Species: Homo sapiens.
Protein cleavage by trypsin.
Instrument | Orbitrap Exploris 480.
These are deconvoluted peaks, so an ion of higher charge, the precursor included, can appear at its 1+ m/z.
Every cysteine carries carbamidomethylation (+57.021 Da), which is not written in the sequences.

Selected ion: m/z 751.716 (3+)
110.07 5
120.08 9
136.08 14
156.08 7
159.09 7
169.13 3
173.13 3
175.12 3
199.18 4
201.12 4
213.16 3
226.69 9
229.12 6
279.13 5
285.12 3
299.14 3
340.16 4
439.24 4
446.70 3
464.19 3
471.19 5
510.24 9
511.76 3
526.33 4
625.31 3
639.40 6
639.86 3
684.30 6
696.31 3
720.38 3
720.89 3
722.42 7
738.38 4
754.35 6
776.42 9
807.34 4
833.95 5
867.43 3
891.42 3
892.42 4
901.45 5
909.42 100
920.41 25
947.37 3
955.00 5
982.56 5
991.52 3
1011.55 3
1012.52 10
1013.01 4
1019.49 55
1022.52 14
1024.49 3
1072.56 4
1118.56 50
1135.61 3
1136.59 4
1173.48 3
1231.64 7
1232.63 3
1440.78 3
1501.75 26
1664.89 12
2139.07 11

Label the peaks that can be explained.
{"immonium H": 110.07, "immonium Y": 136.08, "y1": 156.08, "immonium W": 159.09, "ID-28 internal": 201.12, "LV internal": 213.16, "ID internal": 229.12, "y2": 285.12, "y7-17(2+)": 446.70, "b3": 464.19, "y3": 471.19, "b8(2+)": 510.24, "y8(2+)": 511.76, "PQNVW internal": 625.31, "y5": 684.30, "PQNVWE internal": 754.35, "b13-18(2+)": 776.42, "b6": 807.34, "y7-18": 891.42, "a7": 892.42, "y7": 909.42, "b7": 920.41, "b8": 1019.49, "y8": 1022.52, "b9": 1118.56, "y9": 1135.61, "b10": 1231.64}

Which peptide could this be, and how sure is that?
{"YHYIDDLVVILPQNVWEH": "99%"}